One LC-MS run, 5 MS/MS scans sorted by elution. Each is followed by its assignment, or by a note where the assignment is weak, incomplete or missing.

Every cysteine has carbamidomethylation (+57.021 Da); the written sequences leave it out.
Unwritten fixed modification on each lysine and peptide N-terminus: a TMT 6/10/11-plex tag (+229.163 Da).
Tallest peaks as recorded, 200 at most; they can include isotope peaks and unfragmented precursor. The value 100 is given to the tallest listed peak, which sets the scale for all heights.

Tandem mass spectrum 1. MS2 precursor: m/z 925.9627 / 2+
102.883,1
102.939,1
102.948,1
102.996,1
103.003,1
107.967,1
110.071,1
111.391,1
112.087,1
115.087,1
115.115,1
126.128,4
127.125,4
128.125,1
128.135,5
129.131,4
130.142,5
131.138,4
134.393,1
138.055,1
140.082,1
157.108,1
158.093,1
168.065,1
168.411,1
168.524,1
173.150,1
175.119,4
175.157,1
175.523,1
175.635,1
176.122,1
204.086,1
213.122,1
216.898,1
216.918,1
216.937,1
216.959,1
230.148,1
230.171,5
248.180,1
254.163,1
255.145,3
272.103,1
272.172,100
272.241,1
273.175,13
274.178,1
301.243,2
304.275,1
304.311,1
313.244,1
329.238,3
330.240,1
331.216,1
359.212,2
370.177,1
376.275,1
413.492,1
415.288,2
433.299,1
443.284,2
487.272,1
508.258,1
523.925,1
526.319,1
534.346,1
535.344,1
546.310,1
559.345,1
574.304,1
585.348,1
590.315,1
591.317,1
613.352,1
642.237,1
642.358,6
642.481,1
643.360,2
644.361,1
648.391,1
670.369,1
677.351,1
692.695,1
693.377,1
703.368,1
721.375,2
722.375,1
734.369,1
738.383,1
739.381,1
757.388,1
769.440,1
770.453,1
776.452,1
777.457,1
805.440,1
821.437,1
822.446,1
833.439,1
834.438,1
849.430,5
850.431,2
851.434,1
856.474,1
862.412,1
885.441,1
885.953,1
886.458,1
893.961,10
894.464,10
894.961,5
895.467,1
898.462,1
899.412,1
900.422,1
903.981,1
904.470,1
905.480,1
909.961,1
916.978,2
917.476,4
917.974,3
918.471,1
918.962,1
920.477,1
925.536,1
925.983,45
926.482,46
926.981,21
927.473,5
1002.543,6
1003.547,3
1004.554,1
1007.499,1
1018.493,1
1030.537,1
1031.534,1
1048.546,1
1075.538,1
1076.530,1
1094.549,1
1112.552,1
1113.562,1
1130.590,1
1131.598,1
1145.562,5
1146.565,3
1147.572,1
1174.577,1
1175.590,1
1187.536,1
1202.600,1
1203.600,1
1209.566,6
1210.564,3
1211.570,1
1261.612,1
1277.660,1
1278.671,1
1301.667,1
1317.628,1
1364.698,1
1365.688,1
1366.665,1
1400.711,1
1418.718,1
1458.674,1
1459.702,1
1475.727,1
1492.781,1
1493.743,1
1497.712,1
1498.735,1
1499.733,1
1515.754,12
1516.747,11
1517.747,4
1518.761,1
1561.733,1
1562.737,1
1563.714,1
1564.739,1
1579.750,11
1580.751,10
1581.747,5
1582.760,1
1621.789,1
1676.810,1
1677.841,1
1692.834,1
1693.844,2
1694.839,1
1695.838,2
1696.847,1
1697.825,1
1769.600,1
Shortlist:
  VNM(+15.99)SGVSSSN(+0.98)GVVDPR (85%)
Elemental formula: C72[13C]4H128N21[15N]O29S | Precursor error: +3.5 ppm
Annotated peaks: 272.17 y2, 273.18 y2 isotope, 1515.75 b14-CH4SO, 1579.75 b14, 1516.75 b14-CH4SO isotope, 894.46 parent-CH4SO^2+ isotope, 893.96 parent-CH4SO^2+, 1580.75 b14 isotope, 642.36 y6, 1209.57 b10, 1145.56 b10-CH4SO, 894.96 parent-CH4SO^2+ 2nd isotope, 130.14 reporter, 230.17 whole tag, 128.14 reporter, 1581.75 b14 2nd isotope, 131.14 reporter, 175.12 y1, 129.13 reporter, 126.13 reporter, 127.13 reporter, 1517.75 b14-CH4SO 2nd isotope, 255.15 y2-NH3, 1146.57 b10-CH4SO isotope, 1210.56 b10 isotope, 329.24 b1, 643.36 y6 isotope, 301.24 a1, 415.29 a2, 443.28 b2, 254.16 y2-H2O, 769.44 b6-CH4SO, 833.44 b6, 1211.57 b10 2nd isotope, 895.47 parent-CH4SO^2+ 3rd isotope, 274.18 y2 2nd isotope, 1030.54 b9-CH4SO, 677.35 b4, 1562.74 b14-NH3, 920.48 b7, 1582.76 b14 3rd isotope, 856.47 b7-CH4SO, 1076.53 b9-H2O, 1518.76 b14-CH4SO 3rd isotope, 1147.57 b10-CH4SO 2nd isotope, 526.32 b3-CH4SO, 834.44 b6 isotope, 670.37 b5-CH4SO, 613.35 b4-CH4SO, 739.38 y7-H2O, 1676.81 b15, 805.44 a6, 157.11 y1-H2O, 590.32 b3, 1174.58 y12, 370.18 y3-NH3, 644.36 y6 2nd isotope, 734.37 b5, 757.39 y7, 1175.59 y12 isotope, 112.09 immonium R-NH3, 1007.50 b8, 330.24 b1 isotope, 1561.73 b14-H2O, 128.13 reporter, 1031.53 b9-CH4SO isotope, 1261.61 y13, 158.09 y1-NH3

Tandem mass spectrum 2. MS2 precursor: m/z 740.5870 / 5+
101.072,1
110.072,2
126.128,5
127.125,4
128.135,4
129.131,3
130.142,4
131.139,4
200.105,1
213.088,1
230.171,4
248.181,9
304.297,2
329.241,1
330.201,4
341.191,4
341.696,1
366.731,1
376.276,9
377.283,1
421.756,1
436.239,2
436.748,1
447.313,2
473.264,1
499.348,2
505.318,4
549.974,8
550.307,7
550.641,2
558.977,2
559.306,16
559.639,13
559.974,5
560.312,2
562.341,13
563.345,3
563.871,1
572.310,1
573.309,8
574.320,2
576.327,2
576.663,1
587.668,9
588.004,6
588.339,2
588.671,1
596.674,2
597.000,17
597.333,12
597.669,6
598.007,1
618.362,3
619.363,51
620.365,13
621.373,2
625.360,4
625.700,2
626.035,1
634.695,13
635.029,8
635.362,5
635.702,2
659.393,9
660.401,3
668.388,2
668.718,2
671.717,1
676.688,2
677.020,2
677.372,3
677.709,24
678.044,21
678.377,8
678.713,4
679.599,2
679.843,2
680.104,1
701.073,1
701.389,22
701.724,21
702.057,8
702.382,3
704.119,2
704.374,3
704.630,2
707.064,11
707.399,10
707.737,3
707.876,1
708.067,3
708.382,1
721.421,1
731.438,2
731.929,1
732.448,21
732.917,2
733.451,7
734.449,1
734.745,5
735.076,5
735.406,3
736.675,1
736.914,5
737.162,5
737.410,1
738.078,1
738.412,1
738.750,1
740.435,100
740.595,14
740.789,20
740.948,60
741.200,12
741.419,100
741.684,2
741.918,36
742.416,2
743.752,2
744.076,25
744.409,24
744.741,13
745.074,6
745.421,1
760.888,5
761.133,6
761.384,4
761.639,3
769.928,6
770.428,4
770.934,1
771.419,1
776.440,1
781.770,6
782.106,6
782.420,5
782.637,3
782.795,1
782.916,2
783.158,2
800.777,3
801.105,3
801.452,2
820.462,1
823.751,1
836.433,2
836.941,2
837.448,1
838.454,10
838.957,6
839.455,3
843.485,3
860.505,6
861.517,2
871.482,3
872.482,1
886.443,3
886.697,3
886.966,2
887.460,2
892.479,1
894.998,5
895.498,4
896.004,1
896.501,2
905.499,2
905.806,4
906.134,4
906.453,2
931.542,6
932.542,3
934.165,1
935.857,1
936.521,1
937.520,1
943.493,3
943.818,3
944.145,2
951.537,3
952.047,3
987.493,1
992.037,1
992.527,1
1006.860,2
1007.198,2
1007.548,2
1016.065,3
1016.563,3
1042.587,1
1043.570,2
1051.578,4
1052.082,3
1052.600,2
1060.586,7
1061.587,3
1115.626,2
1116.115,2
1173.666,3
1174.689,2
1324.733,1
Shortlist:
  IDDPTDSKPEDWDKPEHIPDPDAK plus a sodium ion in place of a proton (+21.982 Da), site not determined (40%)
Annotated peaks: 562.34 y3, 659.39 y4, 376.28 y1, 573.31 b3, 126.13 reporter, 230.17 whole tag, 127.13 reporter, 128.14 reporter, 130.14 reporter, 131.14 reporter, 905.81 b17^3+, 330.20 y4^2+, 906.13 b17^3+ isotope, 886.44 b6, 129.13 reporter, 871.48 y6, 943.49 b18^3+, 660.40 y4 isotope, 563.35 y3 isotope, 836.43 b11^2+, 436.24 y6^2+, 447.31 y2, 676.69 y13^3+, 110.07 immonium H, 677.02 y13^3+ isotope, 576.33 y11^3+, 836.94 b11^2+ isotope, 872.48 y6 isotope, 576.66 y11^3+ isotope, 837.45 b11^2+ 2nd isotope, 771.42 b5, 377.28 y1 isotope

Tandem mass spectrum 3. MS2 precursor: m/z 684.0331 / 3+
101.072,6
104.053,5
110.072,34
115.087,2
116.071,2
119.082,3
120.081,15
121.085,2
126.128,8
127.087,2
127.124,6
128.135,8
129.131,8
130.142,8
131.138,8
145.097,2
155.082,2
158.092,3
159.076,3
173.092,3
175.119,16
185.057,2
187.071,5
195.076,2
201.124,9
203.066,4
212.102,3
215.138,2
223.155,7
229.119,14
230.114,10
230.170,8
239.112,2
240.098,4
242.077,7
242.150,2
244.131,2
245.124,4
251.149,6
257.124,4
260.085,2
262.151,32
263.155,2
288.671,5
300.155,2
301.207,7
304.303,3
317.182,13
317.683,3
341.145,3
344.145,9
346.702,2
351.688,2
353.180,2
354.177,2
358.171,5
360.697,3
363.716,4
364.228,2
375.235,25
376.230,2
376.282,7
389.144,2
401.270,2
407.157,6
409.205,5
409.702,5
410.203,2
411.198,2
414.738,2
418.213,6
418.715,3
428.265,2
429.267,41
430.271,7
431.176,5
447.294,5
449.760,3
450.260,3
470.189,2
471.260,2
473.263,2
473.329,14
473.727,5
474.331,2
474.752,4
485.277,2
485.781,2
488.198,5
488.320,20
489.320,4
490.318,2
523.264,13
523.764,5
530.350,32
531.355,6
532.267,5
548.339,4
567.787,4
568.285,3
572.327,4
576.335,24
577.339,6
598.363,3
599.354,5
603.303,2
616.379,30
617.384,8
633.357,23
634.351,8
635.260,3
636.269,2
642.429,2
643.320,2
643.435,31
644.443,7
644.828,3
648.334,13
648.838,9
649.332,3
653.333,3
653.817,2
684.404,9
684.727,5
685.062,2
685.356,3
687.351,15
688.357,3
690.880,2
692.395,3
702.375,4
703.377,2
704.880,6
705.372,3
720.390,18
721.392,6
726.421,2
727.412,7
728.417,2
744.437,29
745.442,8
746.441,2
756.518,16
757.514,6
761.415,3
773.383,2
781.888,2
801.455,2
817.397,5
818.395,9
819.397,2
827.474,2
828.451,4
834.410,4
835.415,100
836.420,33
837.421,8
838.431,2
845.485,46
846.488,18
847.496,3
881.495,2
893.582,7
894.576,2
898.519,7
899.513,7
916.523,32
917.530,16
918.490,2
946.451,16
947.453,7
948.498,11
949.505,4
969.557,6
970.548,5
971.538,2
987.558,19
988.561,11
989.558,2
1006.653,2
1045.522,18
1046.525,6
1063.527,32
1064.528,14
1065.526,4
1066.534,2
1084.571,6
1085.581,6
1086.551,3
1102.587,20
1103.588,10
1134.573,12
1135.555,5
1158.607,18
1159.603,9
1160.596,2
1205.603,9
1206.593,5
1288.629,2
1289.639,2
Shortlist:
  AQFGSDLDAATQQLLSR (99%)
Elemental formula: C85[13C]4H145N24[15N]O30 | Precursor error: +3.9 ppm
Annotated peaks: 835.42 b6, 845.49 y7, 429.27 b2, 836.42 b6 isotope, 916.52 y8, 1063.53 b8, 262.15 y2, 616.38 y5, 744.44 y6, 375.24 y3, 576.34 b3, 633.36 b4, 1102.59 y10, 488.32 y4, 987.56 y9, 846.49 y7 isotope, 1045.52 b8-H2O, 720.39 b5, 175.12 y1, 917.53 y8 isotope, 120.08 immonium F, 229.12 int DL, 1064.53 b8 isotope, 1134.57 b9, 948.50 b7, 988.56 y9 isotope, 1103.59 y10 isotope, 230.11 int TQ, 1205.60 b10, 344.15 int DLD, 818.40 b6-NH3, 201.12 int LS, 129.13 reporter, 837.42 b6 2nd isotope, 131.14 reporter, 617.38 y5 isotope, 230.17 whole tag, 745.44 y6 isotope, 130.14 reporter, 128.14 reporter, 126.13 reporter, 301.21 b1, 430.27 b2 isotope, 898.52 y8-H2O, 727.41 y6-NH3, 101.07 immonium Q, 1046.53 b8-H2O isotope, 1084.57 y10-H2O, 969.56 y9-H2O, 577.34 b3 isotope, 127.12 reporter, 1085.58 y10-H2O isotope, 721.39 b5 isotope, 407.16 int FGSD, 187.07 int DA, 599.35 y5-NH3, 431.18 int SDLD, 358.17 int TQQ, 548.34 a3, 949.51 b7 isotope, 245.12 y2-NH3, 363.72 y6-H2O^2+, 489.32 y4 isotope, 1065.53 b8 2nd isotope, 257.12 int QQ, 203.07 int SD, 828.45 y7-NH3, 702.38 b5-H2O, 598.36 y5-H2O, 449.76 y8-H2O^2+, 173.09 int AT, 159.08 int DA-CO, 158.09 y1-NH3, 847.50 y7 2nd isotope, 692.40 a5, 212.10 int TQ-H2O, 450.26 y8-H2O^2+ isotope, 819.40 b6-NH3 isotope, 401.27 a2, 728.42 y6-NH3 isotope, 827.47 y7-H2O, 263.16 y2 isotope, 485.28 y9-H2O^2+, 726.42 y6-H2O, 145.10 int AT-CO, 838.43 b6 3rd isotope, 1288.63 b11-H2O, 121.09 immonium F isotope, 989.56 y9 2nd isotope, 300.16 int LDA, 185.06 int SD-H2O, 242.15 int QL, 1066.53 b8 3rd isotope, 746.44 y6 2nd isotope, 703.38 b5-H2O isotope, 244.13 int AAT, 471.26 int TQQL, 1289.64 b11-H2O isotope, 155.08 int AT-H2O, 485.78 y9-H2O^2+ isotope

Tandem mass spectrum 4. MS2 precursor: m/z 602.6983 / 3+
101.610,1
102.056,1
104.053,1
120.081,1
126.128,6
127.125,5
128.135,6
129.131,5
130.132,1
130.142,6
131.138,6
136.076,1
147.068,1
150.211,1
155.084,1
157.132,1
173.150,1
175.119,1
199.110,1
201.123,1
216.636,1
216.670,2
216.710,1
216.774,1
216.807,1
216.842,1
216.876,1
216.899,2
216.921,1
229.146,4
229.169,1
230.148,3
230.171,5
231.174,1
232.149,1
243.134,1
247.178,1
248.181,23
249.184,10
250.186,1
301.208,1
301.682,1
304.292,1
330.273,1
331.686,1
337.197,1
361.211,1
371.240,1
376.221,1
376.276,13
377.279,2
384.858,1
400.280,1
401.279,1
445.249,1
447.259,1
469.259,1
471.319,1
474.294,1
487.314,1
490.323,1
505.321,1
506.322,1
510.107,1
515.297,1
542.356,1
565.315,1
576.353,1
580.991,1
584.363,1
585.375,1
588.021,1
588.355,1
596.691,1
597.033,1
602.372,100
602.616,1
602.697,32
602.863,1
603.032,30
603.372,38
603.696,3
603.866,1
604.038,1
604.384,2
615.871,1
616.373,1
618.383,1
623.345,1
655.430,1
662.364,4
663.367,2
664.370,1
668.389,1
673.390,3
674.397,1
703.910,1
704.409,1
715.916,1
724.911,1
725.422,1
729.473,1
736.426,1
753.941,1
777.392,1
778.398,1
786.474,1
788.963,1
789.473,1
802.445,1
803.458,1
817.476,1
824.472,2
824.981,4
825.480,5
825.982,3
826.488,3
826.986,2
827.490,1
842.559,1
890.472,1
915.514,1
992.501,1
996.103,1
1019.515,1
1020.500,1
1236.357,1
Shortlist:
  AVAALLTIPEAEK with a sodium ion in place of a proton (+21.982 Da); the site is not settled (90%)
Protein match: Cullin-associated NEDD8-dissociated protein 1 (Cand1, P97536)
Annotated peaks: 603.37 parent^3+ 2nd isotope, 602.70 parent^3+, 603.03 parent^3+ isotope, 376.28 y1, 130.14 reporter, 131.14 reporter, 128.14 reporter, 126.13 reporter, 127.13 reporter, 129.13 reporter, 230.17 whole tag, 377.28 y1 isotope, 505.32 y2, 576.35 y3, 102.06 immonium E, 301.21 b1, 596.69 parent-H2O^3+, 704.41 y11^2+ isotope, 400.28 b2, 703.91 y11^2+, 655.43 b5, 668.39 y10^2+, 130.13 reporter, 542.36 b4, 231.17 whole tag isotope, 469.26 y6^2+, 471.32 b3, 487.31 y2-H2O, 506.32 y2 isotope

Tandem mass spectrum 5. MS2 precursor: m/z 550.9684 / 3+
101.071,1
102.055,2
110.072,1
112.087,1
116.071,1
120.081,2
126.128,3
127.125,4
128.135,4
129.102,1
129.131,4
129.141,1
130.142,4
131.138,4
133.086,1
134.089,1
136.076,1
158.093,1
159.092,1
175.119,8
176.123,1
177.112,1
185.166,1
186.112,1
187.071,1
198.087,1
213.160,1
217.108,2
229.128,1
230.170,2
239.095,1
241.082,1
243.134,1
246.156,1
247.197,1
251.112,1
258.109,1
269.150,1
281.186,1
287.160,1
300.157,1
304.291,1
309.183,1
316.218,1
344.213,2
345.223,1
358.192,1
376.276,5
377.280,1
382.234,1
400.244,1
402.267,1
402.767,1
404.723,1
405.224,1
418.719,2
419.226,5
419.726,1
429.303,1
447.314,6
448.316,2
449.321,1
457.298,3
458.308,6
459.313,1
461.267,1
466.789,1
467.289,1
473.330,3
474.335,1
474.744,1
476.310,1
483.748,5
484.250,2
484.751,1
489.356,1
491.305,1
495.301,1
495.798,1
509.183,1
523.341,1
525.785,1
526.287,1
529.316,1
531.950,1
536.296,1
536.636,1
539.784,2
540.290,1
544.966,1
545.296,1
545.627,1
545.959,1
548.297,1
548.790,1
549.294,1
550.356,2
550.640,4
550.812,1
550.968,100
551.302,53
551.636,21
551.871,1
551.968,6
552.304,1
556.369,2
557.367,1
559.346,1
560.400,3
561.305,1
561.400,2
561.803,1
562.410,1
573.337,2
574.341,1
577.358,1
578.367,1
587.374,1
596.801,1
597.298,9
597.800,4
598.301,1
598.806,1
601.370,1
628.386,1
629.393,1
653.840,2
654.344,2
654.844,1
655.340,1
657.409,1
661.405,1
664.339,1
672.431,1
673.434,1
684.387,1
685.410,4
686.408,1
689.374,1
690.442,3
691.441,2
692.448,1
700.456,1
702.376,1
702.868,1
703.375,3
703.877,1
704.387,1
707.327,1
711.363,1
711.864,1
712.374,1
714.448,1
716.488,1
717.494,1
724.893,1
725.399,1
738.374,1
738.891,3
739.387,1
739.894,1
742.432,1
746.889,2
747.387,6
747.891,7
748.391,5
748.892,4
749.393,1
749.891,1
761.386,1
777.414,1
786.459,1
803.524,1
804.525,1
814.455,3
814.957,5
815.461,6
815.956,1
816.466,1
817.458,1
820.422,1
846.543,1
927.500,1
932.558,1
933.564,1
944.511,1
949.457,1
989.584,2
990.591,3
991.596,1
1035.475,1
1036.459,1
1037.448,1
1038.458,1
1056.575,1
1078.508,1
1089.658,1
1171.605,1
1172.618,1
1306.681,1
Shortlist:
  NIVEEIEDLVAR with a sodium ion in place of a proton (+21.982 Da); the site is not settled (90%)
Protein match: Dolichyl-diphosphooligosaccharide--protein glycosyltransferase subunit 2 (Rpn2, P25235)
Annotated peaks: 550.97 parent^3+, 551.30 parent^3+ isotope, 551.64 parent^3+ 2nd isotope, 175.12 y1, 458.31 y4, 551.97 parent^3+ 3rd isotope, 815.46 y7, 483.75 y8^2+, 130.14 reporter, 685.41 b4, 129.13 reporter, 131.14 reporter, 127.13 reporter, 128.14 reporter, 126.13 reporter, 457.30 b2, 230.17 whole tag, 102.06 immonium E, 556.37 b3, 573.34 y5, 654.34 y11^2+, 484.25 y8^2+ isotope, 344.21 b1, 545.30 parent-NH3^3+, 544.97 parent-H2O^3+, 158.09 y1-NH3, 459.31 y4 isotope, 816.47 y7 isotope, 112.09 immonium R-NH3, 702.38 y6, 686.41 b4 isotope, 545.63 parent-NH3^3+ isotope, 429.30 a2, 545.96 parent-NH3^3+ 2nd isotope, 474.74 y8-H2O^2+, 1078.51 y9-NH3, 229.13 y2-NH3, 345.22 y3, 654.84 y11^2+ isotope, 574.34 y5 isotope, 246.16 y2, 949.46 y8-NH3, 557.37 b3 isotope, 484.75 y8^2+ 2nd isotope, 176.12 y1 isotope, 1306.68 b9, 316.22 a1, 655.34 y11^2+ 2nd isotope, 509.18 int E(+21.98)IED, 129.14 reporter

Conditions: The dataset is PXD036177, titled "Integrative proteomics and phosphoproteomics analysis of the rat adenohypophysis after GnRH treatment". The biological material was derived from Rattus norvegicus. Experimental condition: material: adenohypophysis; multiplexed conditions: negative control and GnRH (gonadorelin) treated. Protease: trypsin. Run on Q Exactive HF, fragmented with HCD.